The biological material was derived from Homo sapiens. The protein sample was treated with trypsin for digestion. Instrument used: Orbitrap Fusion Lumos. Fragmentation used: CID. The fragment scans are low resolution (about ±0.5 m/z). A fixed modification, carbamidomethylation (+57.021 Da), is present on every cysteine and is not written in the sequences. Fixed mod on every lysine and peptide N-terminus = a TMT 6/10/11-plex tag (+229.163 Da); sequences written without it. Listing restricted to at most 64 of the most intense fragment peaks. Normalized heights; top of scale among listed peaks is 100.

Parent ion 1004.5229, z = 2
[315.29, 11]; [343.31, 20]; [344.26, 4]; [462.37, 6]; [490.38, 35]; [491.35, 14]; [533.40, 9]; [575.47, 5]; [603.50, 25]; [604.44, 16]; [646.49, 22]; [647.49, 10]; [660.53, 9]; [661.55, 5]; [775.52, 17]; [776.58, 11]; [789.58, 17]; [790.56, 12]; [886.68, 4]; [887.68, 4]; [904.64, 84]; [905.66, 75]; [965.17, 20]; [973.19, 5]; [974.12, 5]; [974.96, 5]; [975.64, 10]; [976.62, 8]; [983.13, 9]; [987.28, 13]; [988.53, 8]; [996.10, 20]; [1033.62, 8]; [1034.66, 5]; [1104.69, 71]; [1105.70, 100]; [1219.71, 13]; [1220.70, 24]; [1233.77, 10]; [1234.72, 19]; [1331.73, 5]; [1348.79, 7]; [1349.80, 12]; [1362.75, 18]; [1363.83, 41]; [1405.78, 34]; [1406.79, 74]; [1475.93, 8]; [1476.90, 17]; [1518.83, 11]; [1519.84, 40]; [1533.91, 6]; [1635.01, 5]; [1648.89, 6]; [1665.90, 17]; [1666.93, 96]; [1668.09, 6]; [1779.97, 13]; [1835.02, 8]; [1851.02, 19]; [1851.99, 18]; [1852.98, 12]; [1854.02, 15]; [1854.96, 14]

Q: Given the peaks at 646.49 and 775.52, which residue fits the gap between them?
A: The peaks are 129.03 apart, matching glutamate (E) with residue mass 129.04.

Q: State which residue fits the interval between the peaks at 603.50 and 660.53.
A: That is a gap of 57.03, so it matches glycine (G) (residue mass 57.02).

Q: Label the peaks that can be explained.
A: 533.40: y5 | 646.49: y6 +I | 775.52: y7 +E | 1033.62: y9 +EE | 1104.69: y10 +A | 1219.71: y11 +D | 1348.79: y12 +E | 1405.78: y13 +G | 1518.83: y14 +L | 1665.90: y15 +F | 343.31: b1 +I | 490.38: b2 +F | 603.50: b3 +L | 660.53: b4 +G | 789.58: b5 +E | 975.64: b7 +DA | 1233.77: b9 +EE | 1362.75: b10 +E | 1475.93: b11 +I | 1331.73: y12-NH3 | 1648.89: y15-NH3 | 315.29: a1 | 462.37: a2 | 575.47: a3 | 904.64: b6 or y8 | 491.35: b2 13C | 647.49: y6 13C | 776.58: y7 13C | 1034.66: y9 13C

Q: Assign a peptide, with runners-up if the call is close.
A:
- IFLGEDAEEEIGTLSR, 0.99

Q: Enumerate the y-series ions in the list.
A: y5, y6, y7, y9, y10, y11, y12, y13, y14 and y15.

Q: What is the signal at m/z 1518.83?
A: m/z 1518.83 represents y14, namely the last 14 residues (LGEDAEEEIGTLSR), charge 1+.

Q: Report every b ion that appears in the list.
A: b1, b2, b3, b4, b5, b7, b9, b10 and b11.

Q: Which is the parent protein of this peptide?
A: Retinoblastoma-like protein 2 (RBL2, Q08999), residues 352 to 367.